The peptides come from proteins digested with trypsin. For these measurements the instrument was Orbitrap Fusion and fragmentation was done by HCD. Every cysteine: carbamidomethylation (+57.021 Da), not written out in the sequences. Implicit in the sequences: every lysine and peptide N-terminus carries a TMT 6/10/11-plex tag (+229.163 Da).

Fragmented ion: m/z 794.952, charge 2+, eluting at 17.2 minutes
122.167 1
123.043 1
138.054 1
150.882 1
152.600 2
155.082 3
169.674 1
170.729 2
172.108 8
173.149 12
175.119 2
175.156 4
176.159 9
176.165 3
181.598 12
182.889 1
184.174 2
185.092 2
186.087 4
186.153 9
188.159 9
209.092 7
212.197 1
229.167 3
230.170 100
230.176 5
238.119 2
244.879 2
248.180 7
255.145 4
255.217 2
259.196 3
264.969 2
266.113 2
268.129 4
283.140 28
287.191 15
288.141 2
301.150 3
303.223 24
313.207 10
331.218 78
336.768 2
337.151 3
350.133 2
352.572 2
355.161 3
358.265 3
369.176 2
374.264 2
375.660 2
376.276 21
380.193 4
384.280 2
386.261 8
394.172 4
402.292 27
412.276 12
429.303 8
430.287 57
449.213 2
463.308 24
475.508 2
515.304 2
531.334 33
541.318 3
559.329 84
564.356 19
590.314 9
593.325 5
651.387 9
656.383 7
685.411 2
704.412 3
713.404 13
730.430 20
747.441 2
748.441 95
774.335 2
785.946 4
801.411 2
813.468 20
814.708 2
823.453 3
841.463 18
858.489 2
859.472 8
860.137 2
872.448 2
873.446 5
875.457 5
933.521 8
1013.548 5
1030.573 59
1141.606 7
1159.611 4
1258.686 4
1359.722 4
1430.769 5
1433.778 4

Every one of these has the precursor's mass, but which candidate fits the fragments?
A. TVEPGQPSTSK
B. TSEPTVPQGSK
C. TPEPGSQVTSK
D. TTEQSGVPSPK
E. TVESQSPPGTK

A (TVEPGQPSTSK). b and y ions with a match: 15 for A, 4 for B, 5 for C, 3 for D and 7 for E.

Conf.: 99%
Assigned peaks: 230.170 = cleaved tag; 748.441 = y5; 559.329 = b3; 331.218 = b1; 1030.573 = y8; 430.287 = b2; 531.334 = a3; 283.140 = int(PGQ); 402.292 = a2; 463.308 = y2; 303.223 = a1; 376.276 = y1; 813.468 = a6; 730.430 = y5-H2O; 564.356 = y3; 841.463 = b6; 713.404 = b5; 412.276 = b2-H2O; 651.387 = y4; 933.521 = y7; 859.472 = y6-NH3; 1141.606 = y9-H2O; 656.383 = b4; 1013.548 = y8-NH3; 1159.611 = y9; 186.087 = int(GQ); 1258.686 = y10; 785.946 = p-H2O++; 380.193 = int(PGQP); 155.082 = int(PG); 358.265 = y1-H2O; 823.453 = b6-H2O; 541.318 = b3-H2O; 685.411 = a5; 858.489 = y6-H2O; 185.092 = int(PS)